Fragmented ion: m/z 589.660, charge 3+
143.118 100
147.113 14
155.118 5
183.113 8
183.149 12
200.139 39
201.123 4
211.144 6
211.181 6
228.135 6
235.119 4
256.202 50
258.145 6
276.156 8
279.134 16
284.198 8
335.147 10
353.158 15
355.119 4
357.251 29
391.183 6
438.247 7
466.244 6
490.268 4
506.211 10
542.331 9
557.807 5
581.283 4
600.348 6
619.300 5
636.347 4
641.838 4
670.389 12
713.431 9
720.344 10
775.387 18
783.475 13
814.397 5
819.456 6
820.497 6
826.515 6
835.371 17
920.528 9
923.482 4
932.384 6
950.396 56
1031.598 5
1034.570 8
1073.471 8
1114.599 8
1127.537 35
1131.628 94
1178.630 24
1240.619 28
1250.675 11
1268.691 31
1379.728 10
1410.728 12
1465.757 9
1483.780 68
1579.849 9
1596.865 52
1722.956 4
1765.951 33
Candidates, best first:
1. [+57.0215]-ILSQHPNHLQGQPIK 75%
Observed mass: 1765.958 Da
Labelled peaks: a1 at 143.118; y1 at 147.113; int LS-H2O at 183.113; int PI-CO at 183.149; int LS at 201.123; int PI at 211.144; int HP at 235.119; a2 at 256.202; b2 at 284.198; int SQH-H2O at 335.147; int SQH at 353.158; y3 at 357.251; int LSQH at 466.244; y5 at 542.331; y10-NH3^2+ at 557.807; b5 at 636.347; b11^2+ at 641.838; y6 at 670.389; y7 at 783.475; y8 at 920.528; y9 at 1034.570; y10-NH3 at 1114.599; y10 at 1131.628; y11 at 1268.691; y12-NH3 at 1379.728; b12 at 1410.728; y13-H2O at 1465.757; y13 at 1483.780; y14-NH3 at 1579.849; y14 at 1596.865

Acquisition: Source organism: Mus musculus. Sample conditions: strain: EGFP-SSC cell line; material: spermatogonial stem cell lysate; treatment: H3S10ph peptide bait; time: 48 h differentiation co-culture; extract: biotin-streptavidin peptide pull-down, on-bead digest. The protease used was trypsin. Instrument | Orbitrap Fusion Lumos. Multiply charged fragments may be listed at their singly charged m/z, since the data were charge-deconvoluted.